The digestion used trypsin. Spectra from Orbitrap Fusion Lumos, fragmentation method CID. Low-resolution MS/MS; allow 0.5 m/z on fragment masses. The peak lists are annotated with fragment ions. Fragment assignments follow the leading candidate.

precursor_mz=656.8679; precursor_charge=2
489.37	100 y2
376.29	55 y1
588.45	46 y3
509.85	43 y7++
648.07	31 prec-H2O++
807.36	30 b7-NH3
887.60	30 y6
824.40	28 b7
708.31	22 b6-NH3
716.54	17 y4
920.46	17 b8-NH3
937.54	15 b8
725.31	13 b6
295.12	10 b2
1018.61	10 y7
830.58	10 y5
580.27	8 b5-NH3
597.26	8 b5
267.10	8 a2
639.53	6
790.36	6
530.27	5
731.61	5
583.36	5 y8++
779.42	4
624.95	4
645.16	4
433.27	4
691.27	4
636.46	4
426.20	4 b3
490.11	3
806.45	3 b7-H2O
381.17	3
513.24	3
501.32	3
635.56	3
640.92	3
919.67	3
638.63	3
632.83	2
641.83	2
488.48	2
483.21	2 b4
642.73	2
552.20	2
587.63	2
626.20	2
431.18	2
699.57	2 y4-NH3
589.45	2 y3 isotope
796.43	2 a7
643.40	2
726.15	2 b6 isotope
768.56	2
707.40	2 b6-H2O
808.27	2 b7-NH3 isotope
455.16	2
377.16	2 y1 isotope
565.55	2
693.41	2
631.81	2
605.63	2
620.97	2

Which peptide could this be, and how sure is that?
FFMGNQVLK[TMT6plex]
Confidence in the match: near certain, 99%
Other candidates: -

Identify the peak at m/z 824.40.
At m/z 824.40: b7, corresponding to the first 7 residues (FFMGNQV), charge 1+.